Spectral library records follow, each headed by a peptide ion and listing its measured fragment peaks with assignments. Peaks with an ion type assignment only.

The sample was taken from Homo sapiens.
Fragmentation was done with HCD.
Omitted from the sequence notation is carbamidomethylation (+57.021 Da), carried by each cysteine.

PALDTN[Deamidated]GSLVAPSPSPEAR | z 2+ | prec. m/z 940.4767
141.103	29	a(2)
169.098	71	b(2)
175.120	14	y(1)
246.157	18	y(2)
258.146	8	GSL internal
282.183	21	b(3)
357.215	4	GSLV internal
397.210	45	b(4)
455.228	4	y(4)-NH3
472.254	8	y(4)
480.247	9	b(5)-H2O
482.227	8	PSPEA internal
498.258	9	b(5)
595.278	5	b(6)-H2O
613.286	10	b(6)
656.339	23	y(6)
670.308	8	b(7)
739.330	8	b(8)-H2O
743.372	7	y(7)
757.339	8	b(8)
823.398	5	y(8)-NH3
840.426	100	y(8)
852.412	6	b(9)-H2O
870.423	6	b(9)
894.436	5	y(9)-NH3
911.464	87	y(9)
951.482	4	b(10)-H2O
1010.532	43	y(10)
1040.530	4	b(11)
1123.617	16	y(11)
1210.649	17	y(12)
1267.669	42	y(13)
1382.697	40	y(14)
1483.745	23	y(15)
1598.773	12	y(16)
1711.855	5	y(17)
Confidence: high

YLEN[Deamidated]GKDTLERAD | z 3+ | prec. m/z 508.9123
102.055	12	immonium E
136.076	100	immonium Y
186.124	7	GK internal
189.087	7	DT-CO internal
215.139	8	TL internal
217.081	6	DT internal
243.134	4	LE internal
249.159	36	a(2)
277.154	6	b(2)
301.150	3	N[Deamidated]GK internal
361.185	4	y(3)
474.243	4	y(8)^2+
490.225	9	y(4)
502.755	11	y(9)^2+
560.268	9	y(10)^2+
603.310	9	y(5)
615.781	11	y(11)-H2O^2+
624.789	5	y(11)^2+
704.356	20	y(6)
819.381	26	y(7)
1119.529	4	y(10)
Confidence: high

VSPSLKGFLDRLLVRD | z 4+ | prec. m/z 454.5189
120.081	3	immonium F
157.098	16	SP-CO internal
159.113	35	a(2)
167.082	7	SP-H2O internal
185.093	19	SP internal
187.108	23	b(2)
242.187	4	LK internal
254.114	6	SPS-H2O internal
272.125	3	SPS internal
273.121	3	y(2)-NH3
298.178	4	b(6)-NH3^2+
386.247	17	y(6)^2+
407.994	40	y(14)^4+
408.244	39	y(14)^4+ isotope
443.760	4	y(7)^2+
444.600	6	y(11)^3+
482.291	4	y(12)^3+
482.629	4	y(12)^3+ isotope
500.302	13	y(8)^2+
502.300	3	y(4)
511.305	36	y(13)^3+
543.656	100	y(14)^3+
572.667	65	y(15)^3+
602.348	88	y(10)^2+
615.386	5	y(5)
657.882	6	y(11)-NH3^2+
666.396	56	y(11)^2+
722.938	37	y(12)^2+
757.450	7	y(13)-H2O^2+
757.947	8	y(13)-NH3^2+
766.454	63	y(13)^2+
1186.655	3	y(10)-NH3
Confidence: high

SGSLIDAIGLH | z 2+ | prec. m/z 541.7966
86.097	100	immonium L/I
88.040	1	immonium D
110.072	33	immonium H
117.066	6	a(2)
145.061	18	b(2)
156.077	82	y(1)
159.077	2	DA-CO internal
173.129	16	SL-CO internal
183.113	4	SL-H2O internal
185.129	3	AI internal
187.072	5	DA internal
199.181	6	LI-CO internal
201.124	11	SL internal
204.099	5	a(3)
214.082	21	b(3)-H2O
227.176	3	LI internal
229.118	5	ID internal
232.093	35	b(3)
240.134	6	GSL-H2O internal
251.150	3	y(2)-H2O
258.146	3	GSL internal
269.160	13	y(2)
300.153	9	IDA internal
317.183	7	a(4)
326.182	26	y(3)
327.165	18	b(4)-H2O
345.178	6	b(4)
357.178	16	DAIG internal
413.239	4	LIDA internal
439.267	10	y(4)
510.304	11	y(5)
607.318	2	y(6)-H2O
625.332	24	y(6)
738.414	16	y(7)
851.504	2	y(8)
Confidence: high

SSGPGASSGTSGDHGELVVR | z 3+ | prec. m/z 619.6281
102.055	17	immonium E
110.071	21	immonium H
127.086	41	GP-CO internal
129.066	16	GA internal
147.076	30	a(2)
155.081	38	GP internal
157.060	21	b(2)-H2O
175.070	13	b(2)
175.118	28	y(1)
212.102	16	GPG internal
214.081	23	b(3)-H2O
226.118	32	PGA internal
283.138	20	GPGA internal
405.235	25	y(7)^2+
486.335	13	y(4)
534.771	23	y(10)^2+
542.598	80	y(17)^3+
585.297	13	y(11)^2+
613.808	37	y(12)^2+
648.313	13	y(13)-H2O^2+
657.322	49	y(13)^2+
672.403	36	y(6)
691.839	23	y(14)-H2O^2+
700.840	100	y(14)^2+
736.357	34	y(15)^2+
755.866	19	y(16)-H2O^2+
764.866	72	y(16)^2+
809.462	26	y(7)
813.390	27	y(17)^2+
841.897	11	b(19)^2+
981.495	13	y(9)
1068.534	13	y(10)
1226.594	10	y(12)
Confidence: high